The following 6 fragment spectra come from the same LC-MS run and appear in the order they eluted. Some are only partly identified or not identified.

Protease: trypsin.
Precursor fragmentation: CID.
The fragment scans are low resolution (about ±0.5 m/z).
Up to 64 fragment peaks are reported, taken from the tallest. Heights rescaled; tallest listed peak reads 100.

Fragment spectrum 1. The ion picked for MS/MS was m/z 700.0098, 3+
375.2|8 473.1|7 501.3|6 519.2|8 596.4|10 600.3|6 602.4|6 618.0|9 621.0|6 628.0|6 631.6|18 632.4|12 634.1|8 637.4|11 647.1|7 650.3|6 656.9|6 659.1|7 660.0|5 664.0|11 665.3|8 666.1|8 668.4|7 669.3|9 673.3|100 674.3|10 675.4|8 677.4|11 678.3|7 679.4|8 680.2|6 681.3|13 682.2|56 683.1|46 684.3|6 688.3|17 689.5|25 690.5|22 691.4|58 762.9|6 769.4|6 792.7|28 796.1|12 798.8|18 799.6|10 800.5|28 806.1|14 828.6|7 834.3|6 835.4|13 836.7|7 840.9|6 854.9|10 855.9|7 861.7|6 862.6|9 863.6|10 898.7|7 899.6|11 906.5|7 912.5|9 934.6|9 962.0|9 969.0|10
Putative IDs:
1. [Acetyl]-MGGSRAFSLSSLC[Carbamidomethyl]AAAAAATR (prob. 0.40)
Fragment assignments:
ion	m/z
y19++	934.6
b6	602.4
b17++	840.9
y7 or y13++	631.6
y17++ or y9	862.6

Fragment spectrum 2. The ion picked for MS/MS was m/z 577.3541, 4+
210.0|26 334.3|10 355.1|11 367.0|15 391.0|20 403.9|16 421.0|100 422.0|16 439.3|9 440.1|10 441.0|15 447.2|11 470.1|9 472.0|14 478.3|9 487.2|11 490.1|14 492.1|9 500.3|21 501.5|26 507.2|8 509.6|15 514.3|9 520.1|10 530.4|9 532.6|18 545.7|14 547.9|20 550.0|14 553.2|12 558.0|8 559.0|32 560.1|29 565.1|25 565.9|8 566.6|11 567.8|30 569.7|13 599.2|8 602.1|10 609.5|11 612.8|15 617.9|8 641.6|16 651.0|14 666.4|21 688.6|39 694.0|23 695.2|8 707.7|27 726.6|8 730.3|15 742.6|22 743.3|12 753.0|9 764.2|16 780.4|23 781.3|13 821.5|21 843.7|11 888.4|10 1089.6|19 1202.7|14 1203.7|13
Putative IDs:
1. LLAGVTIAHGGVIPNINPVLLPK (prob. 0.60)
2. LLAGVTIAHGGVLPNINPVLLPK (prob. 0.30)
Fragment assignments, taking the likeliest candidate:
ion	m/z
y4	470.1
y6	666.4
y7	780.4
y11++	609.5
b4	355.1
b12	1089.6
b13	1202.7
b13++	602.1
b16++	764.2
y7 13C	781.3
b13 13C	1203.7

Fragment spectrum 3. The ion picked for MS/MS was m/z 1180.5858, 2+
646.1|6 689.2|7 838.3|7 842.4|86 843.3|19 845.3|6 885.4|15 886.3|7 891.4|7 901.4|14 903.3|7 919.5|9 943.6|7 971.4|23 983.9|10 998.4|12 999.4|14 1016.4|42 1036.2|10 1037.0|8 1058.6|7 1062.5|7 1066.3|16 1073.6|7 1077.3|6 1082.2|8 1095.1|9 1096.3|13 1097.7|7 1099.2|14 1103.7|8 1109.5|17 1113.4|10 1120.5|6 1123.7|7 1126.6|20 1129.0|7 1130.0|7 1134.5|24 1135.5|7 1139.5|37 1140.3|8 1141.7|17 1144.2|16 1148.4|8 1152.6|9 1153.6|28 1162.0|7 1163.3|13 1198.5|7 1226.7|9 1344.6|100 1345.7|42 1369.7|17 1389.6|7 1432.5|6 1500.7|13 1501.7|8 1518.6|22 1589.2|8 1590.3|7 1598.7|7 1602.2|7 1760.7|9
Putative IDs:
1. IDAWNSDTLPIYEPGLDDVVK (prob. 0.90)
Formula: C107H162N24O36; Monoisotopic mass: 2359.1584 Da; Order not shown by the fragments: I1-N5, S6-T8, P14-K21
Fragment assignments:
ion	m/z
y8	842.4
y9	971.4
y10	1134.5
y12	1344.6
y16	1760.7
b8	903.3
b9	1016.4
b10	1113.4
b12	1389.6
b13	1518.6
b8-H2O	885.4
b9-H2O	998.4
b9-NH3	999.4
b13-H2O	1500.7
b14-NH3	1598.7
a11	1198.5
y8 13C	843.3
y10 13C	1135.5
y12 13C	1345.7

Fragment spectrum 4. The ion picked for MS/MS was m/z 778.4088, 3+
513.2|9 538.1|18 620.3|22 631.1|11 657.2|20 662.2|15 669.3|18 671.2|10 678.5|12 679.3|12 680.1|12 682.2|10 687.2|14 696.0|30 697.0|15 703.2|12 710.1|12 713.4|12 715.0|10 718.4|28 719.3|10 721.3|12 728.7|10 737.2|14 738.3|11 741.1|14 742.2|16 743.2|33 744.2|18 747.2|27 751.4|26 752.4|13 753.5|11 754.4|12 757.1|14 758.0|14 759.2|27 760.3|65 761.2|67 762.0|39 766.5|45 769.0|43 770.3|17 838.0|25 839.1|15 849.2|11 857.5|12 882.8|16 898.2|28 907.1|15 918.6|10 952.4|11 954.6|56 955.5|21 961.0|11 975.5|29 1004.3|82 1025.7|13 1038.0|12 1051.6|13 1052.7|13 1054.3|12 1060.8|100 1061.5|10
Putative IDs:
1. VNLVDSNVRPLEVFMC[Carbamidomethyl]SVVR (prob. 0.90)
Formula: C101H169N29O30S2; Monoisotopic mass: 2332.2032 Da; Order not shown by the fragments: V1-N2, D5-V13, C16-R20
Fragment assignments:
ion	m/z
y6	751.4
y7	898.2
y16++	954.6
y17++	1004.3
y18++	1060.8
b13++	718.4
b15++	857.5
y5 or y10++	620.3
y6 13C	752.4

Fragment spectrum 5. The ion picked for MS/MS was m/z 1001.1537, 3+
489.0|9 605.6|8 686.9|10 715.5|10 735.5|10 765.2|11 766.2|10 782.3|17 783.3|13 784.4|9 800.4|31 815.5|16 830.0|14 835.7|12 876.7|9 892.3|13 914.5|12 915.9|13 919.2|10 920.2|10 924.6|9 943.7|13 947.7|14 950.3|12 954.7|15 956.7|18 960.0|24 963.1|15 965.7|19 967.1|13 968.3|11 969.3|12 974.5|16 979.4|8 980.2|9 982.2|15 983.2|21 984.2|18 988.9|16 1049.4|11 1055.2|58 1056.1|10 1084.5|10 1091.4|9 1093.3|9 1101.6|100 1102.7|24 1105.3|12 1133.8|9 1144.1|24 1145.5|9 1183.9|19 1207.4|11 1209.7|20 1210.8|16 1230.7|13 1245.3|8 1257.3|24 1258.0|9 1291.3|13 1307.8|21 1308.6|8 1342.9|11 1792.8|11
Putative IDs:
1. IDATANDVPGEFDVQGYPTLYFVTPSGK (prob. 0.90)
Formula: C137H201N31O45; Monoisotopic mass: 3000.4393 Da; Order not shown by the fragments: I1-V8, P9-E11, D13-Q15, P18-Y21, V23-T24, P25-K28
Fragment assignments:
ion	m/z
y7	735.5
y11	1209.7
y12++	686.9
y13++	715.5
y17++	960.0
y20++	1101.6
b8	800.4
b12	1230.7
b16++	815.5
b17	1792.8
b22++	1207.4
b24++	1307.8
b8-H2O	782.3
y11 13C	1210.8

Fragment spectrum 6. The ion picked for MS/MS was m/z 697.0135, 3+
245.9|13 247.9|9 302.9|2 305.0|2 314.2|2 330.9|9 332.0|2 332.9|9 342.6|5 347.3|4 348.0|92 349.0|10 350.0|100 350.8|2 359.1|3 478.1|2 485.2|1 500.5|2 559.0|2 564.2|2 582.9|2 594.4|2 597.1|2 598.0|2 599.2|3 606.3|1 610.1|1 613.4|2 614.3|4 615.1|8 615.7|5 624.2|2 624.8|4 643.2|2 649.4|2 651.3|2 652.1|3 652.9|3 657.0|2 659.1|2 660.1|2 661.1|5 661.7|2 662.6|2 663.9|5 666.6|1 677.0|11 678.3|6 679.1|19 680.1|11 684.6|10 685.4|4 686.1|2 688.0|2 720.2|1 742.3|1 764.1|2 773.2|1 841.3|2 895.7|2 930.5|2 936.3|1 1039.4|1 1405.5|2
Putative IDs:
1. TGFC[Carbamidomethyl]KDVKVAAAVEGMYSR (prob. 0.15)
2. MEPAAPSASSASAAASSAGRRR (prob. 0.10)
Fragment assignments, taking the likeliest candidate:
ion	m/z
y5	613.4
y7	841.3
b5	594.4
b12++	624.8